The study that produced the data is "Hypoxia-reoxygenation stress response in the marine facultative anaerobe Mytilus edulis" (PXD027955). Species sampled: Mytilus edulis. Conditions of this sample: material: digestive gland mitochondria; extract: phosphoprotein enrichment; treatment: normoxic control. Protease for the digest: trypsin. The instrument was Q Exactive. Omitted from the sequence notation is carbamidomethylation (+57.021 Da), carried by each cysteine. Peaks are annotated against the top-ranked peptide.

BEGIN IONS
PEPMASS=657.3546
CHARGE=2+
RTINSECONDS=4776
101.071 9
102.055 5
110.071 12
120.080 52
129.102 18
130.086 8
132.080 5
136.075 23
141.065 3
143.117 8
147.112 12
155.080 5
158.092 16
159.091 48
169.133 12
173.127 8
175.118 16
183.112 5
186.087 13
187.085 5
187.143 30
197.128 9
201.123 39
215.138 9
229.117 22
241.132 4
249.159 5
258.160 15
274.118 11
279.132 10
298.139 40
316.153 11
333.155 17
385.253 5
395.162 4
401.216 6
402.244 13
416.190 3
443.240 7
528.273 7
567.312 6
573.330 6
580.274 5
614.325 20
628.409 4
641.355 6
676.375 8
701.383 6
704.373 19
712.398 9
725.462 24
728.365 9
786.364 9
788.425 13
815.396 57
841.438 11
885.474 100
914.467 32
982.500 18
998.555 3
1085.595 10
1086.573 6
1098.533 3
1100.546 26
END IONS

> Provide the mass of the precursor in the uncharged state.
1312.695 Da, found by subtracting 1.00728 from the m/z and multiplying the difference by 2.

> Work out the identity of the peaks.
Imm-Q 101.07
y1-NH3 158.09
y1 175.12
a2 201.12
b2 229.12
b3-H2O 298.14
b3 316.15
y3 385.25
y8^2+ 443.24
y5 573.33
y6 701.38
y7 788.43
y8 885.47
y9 998.56
y10 1085.60

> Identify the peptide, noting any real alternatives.
- DLSLPSQSTPIR (99%)

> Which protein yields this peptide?
SRCR domain-containing protein (MEDL_37353, A0A8S3SWP0), residues 193 to 204.

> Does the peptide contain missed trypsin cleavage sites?
None.

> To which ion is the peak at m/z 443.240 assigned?
m/z 443.240, ion y8^2+, the last 8 residues (PSQSTPIR), charge 2+.